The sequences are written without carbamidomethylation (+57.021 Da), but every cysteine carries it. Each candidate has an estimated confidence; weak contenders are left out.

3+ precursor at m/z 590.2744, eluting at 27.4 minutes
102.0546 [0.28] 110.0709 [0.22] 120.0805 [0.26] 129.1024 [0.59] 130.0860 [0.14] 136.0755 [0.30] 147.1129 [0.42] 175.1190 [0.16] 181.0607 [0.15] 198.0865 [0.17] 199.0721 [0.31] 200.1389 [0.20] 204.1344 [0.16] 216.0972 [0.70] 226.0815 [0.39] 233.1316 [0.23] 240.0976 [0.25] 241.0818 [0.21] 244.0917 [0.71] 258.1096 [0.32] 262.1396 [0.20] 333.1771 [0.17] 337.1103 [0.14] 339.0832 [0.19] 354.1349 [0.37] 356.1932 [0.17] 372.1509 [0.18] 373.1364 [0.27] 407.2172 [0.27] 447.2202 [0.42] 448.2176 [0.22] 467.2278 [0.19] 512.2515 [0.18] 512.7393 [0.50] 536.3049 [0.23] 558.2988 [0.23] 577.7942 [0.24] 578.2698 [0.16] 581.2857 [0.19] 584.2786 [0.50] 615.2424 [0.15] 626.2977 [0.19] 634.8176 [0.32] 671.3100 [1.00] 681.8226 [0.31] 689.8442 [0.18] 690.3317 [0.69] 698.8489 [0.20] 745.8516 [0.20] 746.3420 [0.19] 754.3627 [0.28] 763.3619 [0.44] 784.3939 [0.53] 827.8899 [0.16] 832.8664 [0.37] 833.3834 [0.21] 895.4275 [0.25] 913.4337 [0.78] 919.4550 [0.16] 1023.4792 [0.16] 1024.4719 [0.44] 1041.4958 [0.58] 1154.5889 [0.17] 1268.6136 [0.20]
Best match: NEEQNLQELSHNADK
ID confidence: secure, 99%
Formula: C71H113N23O30; Theoretical neutral mass: 1767.8024 Da; Bond coverage: 14 of 14; Precursor neutral mass: 1767.801 Da; Stretches of unproven order: none
Ion assignments: E immonium = 102.0546 | H immonium = 110.0709 | y1-H2O = 129.1024 | y1-NH3 = 130.0860 | y1 = 147.1129 | a2 = 216.0972 | b2-H2O = 226.0815 | int(EQ-H2O) = 240.0976 | b2 = 244.0917 | int(EQ) = 258.1096 | y2 = 262.1396 | y3 = 333.1771 | int(QNL) = 356.1932 | int(EQN) = 372.1509 | b3 = 373.1364 | y4 = 447.2202 | y8-H2O²⁺ = 448.2176 | int(ELSH) = 467.2278 | y9-H2O²⁺ = 512.2515 | y9-NH3²⁺ = 512.7393 | y10²⁺ = 577.7942 | y5 = 584.2786 | b5 = 615.2424 | y11-NH3²⁺ = 626.2977 | y11²⁺ = 634.8176 | y6 = 671.3100 | y12-H2O²⁺ = 689.8442 | y12-NH3²⁺ = 690.3317 | y12²⁺ = 698.8489 | y13-H2O²⁺ = 754.3627 | y13²⁺ = 763.3619 | y7 = 784.3939 | y14²⁺ = 827.8899 | y8-H2O = 895.4275 | y8 = 913.4337 | y9-H2O = 1023.4792 | y9-NH3 = 1024.4719 | y9 = 1041.4958 | y10 = 1154.5889 | y11 = 1268.6136

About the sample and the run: Peptide fragmentation: HCD. Material: synthetic peptides.